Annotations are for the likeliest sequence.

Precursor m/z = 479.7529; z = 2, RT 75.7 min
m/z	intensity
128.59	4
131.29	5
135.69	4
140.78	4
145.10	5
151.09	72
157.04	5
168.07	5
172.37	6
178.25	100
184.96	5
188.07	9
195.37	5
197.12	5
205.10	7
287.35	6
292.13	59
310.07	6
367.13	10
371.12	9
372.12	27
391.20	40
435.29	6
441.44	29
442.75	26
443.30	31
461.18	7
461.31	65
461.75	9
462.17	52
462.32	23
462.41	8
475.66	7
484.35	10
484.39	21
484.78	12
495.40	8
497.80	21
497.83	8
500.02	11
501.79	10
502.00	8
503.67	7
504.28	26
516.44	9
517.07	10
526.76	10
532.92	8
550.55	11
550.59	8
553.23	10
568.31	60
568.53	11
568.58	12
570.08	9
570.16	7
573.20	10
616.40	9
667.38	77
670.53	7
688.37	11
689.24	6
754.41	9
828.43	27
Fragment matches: y1 +W 205.10 | y2 +S 292.13 | y3 +V 391.20 | y4 +L 504.28 | y6 +PS 688.37 | b6 568.31 | b7 +V 667.38 | b8 +S 754.41
Top hit: GVNPSLVSW
Confidence in the match: 0.99
PTMs: none
Molecular formula: C44H67N11O13
Calculated mass: 957.4920 Da
Precursor mass error: -0.8 ppm
Backbone bonds with an ion: 5 of 8
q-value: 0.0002
Organism: Homo sapiens
Observed mass: 957.491 Da

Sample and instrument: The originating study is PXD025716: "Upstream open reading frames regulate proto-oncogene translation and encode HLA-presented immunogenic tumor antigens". Biological source: Homo sapiens. Experimental condition: material: CD34-enriched hematopoietic progenitor cells from mobilized blood; clinical group: benign (no hematological malignancy); extract: HLA class I peptides (W6/32 immunoaffinity); method: nano-LC-MS/MS, Orbitrap Fusion Lumos, CID, positive. The peptides were not produced by a protease digestion step. The experiment used CID for fragmentation.